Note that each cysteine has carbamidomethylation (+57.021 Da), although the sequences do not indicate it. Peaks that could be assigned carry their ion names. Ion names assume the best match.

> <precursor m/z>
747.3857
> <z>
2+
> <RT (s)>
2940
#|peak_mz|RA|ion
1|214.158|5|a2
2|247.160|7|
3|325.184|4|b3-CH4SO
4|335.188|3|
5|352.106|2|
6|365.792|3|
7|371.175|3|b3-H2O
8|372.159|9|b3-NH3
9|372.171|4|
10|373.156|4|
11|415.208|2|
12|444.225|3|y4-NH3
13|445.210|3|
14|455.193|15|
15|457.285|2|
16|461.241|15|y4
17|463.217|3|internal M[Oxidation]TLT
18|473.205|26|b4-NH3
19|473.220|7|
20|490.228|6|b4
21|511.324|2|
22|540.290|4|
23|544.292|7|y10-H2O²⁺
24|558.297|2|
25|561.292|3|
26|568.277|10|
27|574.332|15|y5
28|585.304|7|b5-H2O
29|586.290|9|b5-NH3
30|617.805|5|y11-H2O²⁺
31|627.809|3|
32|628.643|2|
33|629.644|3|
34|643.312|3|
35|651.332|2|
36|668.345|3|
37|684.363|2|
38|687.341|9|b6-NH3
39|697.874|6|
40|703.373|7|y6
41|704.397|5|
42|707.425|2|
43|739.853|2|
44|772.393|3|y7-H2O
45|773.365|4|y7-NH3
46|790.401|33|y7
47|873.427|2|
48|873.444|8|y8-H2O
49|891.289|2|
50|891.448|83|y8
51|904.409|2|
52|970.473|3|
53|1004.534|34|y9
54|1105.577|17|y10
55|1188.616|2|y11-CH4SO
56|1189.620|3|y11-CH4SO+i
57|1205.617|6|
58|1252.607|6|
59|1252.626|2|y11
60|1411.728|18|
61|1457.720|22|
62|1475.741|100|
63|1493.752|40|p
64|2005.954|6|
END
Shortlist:
#1 QLM[Oxidation]TLTSELSQAR	very high
PTMs: oxidation on M3
Formula: C61H108N18O23S
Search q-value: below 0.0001
Taxon: Bos taurus
Residues whose order the peaks leave open: Q1-L2, S10-R13

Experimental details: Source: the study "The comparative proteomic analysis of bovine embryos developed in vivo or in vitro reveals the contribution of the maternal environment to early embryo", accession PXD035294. The sample originates from Bos taurus. Protein cleavage by trypsin. Spectrometer: timsTOF.